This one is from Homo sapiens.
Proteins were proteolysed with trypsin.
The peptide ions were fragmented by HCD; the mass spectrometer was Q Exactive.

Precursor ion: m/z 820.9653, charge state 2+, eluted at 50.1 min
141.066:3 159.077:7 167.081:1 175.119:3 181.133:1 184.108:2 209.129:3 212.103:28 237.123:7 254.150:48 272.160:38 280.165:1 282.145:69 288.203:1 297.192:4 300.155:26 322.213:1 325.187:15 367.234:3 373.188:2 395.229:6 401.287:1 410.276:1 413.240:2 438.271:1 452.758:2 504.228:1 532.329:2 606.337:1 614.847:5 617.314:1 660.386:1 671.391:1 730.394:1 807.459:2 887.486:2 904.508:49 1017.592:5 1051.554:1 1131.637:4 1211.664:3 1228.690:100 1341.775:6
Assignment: E(cam)LIPNIPFQMLLR [about even, 50%] / (cam)-ELIPNIPFQMLLR [less likely, 15%]
The doubt is over which residue is modified.
Precursor neutral mass: 1639.916 Da
Assignments under the best match:
159.077 a(1)
175.119 y(1)
184.108 PN-CO internal
212.103 PN internal
272.160 a(2)
282.145 b(2)-H2O
288.203 y(2)
300.155 b(2)
325.187 IPN internal
373.188 PFQ internal
395.229 b(3)-H2O
401.287 y(3)
413.240 b(3)
438.271 LIPN internal
452.758 y(7)++
504.228 PFQM internal
532.329 y(4)
606.337 y(10)-NH3++
614.847 y(10)++
617.314 PFQML internal
660.386 y(5)
671.391 y(11)++
730.394 PFQMLL internal
807.459 y(6)
887.486 y(7)-NH3
904.508 y(7)
1017.592 y(8)
1131.637 y(9)
1211.664 y(10)-NH3
1228.690 y(10)
1341.775 y(11)